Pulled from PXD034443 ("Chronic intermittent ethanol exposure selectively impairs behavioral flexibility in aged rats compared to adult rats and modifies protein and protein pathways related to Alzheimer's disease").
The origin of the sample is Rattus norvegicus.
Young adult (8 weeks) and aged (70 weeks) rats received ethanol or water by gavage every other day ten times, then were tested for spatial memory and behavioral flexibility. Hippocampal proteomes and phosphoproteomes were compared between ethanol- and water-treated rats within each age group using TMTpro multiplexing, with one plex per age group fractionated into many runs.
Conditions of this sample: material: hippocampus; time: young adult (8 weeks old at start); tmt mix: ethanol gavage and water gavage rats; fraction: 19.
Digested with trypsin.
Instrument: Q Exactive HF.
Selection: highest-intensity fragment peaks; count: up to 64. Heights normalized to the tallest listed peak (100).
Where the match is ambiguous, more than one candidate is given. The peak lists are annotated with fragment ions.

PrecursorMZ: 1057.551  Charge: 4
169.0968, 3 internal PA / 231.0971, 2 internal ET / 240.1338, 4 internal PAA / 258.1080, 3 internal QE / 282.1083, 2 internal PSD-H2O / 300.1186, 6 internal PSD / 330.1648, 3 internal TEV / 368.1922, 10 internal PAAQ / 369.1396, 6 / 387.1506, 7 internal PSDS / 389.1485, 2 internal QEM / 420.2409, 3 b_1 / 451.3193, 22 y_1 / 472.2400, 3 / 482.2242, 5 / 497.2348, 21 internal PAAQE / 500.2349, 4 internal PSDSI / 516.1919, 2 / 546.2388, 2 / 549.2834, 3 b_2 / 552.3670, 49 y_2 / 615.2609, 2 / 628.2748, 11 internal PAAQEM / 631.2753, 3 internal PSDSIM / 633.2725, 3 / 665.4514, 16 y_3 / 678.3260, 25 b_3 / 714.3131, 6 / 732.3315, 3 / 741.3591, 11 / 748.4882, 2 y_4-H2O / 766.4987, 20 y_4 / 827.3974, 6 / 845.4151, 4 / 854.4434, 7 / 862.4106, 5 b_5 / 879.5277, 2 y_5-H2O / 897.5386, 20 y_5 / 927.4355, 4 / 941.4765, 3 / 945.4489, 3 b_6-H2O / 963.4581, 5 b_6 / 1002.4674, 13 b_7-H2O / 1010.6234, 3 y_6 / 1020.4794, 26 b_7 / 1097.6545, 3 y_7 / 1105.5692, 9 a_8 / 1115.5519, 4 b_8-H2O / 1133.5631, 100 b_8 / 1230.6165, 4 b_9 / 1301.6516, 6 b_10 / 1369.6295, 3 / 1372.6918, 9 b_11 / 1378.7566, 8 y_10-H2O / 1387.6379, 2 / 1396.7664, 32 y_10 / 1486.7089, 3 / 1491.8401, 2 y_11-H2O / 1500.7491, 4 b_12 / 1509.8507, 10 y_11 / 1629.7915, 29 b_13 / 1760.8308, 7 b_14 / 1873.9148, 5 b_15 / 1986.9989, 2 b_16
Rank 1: [TMTpro]-DEEPSTGIPAAQEMLLSSETEVVLPSDSIMTLTK[TMTpro] (firm, 99%)
Modifications: a TMTpro tag on the N-terminus and a TMTpro tag on K34 | Monoisotopic mass: 4226.1723 Da | Matched intensity: 88% | Organism: Rattus norvegicus